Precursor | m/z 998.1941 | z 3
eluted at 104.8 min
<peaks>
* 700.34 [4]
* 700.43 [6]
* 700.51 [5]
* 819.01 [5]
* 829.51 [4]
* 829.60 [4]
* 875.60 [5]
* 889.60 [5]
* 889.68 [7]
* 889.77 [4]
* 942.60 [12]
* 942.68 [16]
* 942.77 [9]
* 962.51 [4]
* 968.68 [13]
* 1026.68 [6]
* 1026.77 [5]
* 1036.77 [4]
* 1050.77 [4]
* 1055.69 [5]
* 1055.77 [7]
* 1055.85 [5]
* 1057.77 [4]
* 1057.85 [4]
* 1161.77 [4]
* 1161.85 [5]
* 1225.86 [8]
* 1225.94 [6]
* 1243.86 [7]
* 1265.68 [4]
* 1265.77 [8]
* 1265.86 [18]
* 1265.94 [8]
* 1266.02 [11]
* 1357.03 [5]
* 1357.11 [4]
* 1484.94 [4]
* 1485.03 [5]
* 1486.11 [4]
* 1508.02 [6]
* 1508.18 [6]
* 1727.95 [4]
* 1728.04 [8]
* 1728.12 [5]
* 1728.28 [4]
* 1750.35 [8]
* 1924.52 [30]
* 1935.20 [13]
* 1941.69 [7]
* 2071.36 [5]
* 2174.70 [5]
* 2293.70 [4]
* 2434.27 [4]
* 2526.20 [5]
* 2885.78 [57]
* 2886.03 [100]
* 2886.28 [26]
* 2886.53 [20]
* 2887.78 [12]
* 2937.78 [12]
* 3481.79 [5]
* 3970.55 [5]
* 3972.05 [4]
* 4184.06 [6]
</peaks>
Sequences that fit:
#1 GIDLGTTNSVVSVIEGGQPIILENPEGQR (very likely)
Modifications: none
Chemical formula: C128H214N36O46
Source protein: Chaperone protein DnaK (dnaK, Q6MT06)
Location: 8-36
Measured neutral mass: 2991.560 Da
Peptide ends: one end was not made by the enzyme
Stretches of unproven order: G1-V11, S12-V13, G16-Q18, P19-I20, N24-R29
Annotated peaks: y6 at 700.43, y7 +E at 829.60, y8 +L at 942.68, y9 +I at 1055.77, y11 +PI at 1265.86, y14 +GGQ at 1508.02, y15++ +E at 819.01, y16 +I at 1750.35, y16++ at 875.60, y18++ +SV at 968.68, b11 at 1057.85, b13 +SV at 1243.86, b14 +I at 1357.03, b18 at 1728.04, b13-H2O at 1225.86

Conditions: Organisms in this study: Mycoplasmoides genitalium G37 and Mycoplasma mycoides subsp. capri str. GM12. Sample conditions: strain: JCVI-Syn3A; material: membrane-enriched cell fraction; genotype: synthetic minimal genome; medium: SP4 medium with 3 mg/mL maltose; time: stationary phase; extract: trypsin/Lys-C digest, C18 cleanup. Proteolytic enzyme: trypsin. Measurements were performed with LTQ Orbitrap Velos Pro as the instrument. Expect fragment mass errors of up to 0.5 m/z.